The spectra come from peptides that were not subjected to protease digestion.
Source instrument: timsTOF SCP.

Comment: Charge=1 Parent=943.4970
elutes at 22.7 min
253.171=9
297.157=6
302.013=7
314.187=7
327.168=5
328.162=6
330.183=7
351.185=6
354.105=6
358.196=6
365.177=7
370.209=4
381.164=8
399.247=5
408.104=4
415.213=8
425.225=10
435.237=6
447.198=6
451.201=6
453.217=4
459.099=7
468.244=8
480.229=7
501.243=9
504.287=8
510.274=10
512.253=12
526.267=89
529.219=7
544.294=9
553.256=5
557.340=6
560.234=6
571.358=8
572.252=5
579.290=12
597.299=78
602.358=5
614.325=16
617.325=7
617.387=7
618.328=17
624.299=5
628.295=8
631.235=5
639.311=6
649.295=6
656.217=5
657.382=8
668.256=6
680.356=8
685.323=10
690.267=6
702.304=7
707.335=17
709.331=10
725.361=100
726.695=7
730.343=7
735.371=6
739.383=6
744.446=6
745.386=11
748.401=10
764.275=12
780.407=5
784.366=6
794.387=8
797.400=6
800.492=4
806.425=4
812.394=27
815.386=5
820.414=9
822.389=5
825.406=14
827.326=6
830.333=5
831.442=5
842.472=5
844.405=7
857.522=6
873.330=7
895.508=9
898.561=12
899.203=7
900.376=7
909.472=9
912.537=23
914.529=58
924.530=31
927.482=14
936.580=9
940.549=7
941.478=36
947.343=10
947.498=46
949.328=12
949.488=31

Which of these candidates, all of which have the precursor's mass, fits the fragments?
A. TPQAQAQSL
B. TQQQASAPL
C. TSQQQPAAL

Option: A; peptide: TPQAQAQSL. Series b and y, matched ions: 7 for A, 1 for B and 1 for C.

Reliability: 0.99
Peak assignments:
297.157,internal PQA
327.168,b3
328.162,internal QAQ
526.267,b5
579.290,b6-H2O
597.299,b6
617.325,y6
725.361,b7
745.386,y7
794.387,b8-H2O
812.394,b8
825.406,y8-NH3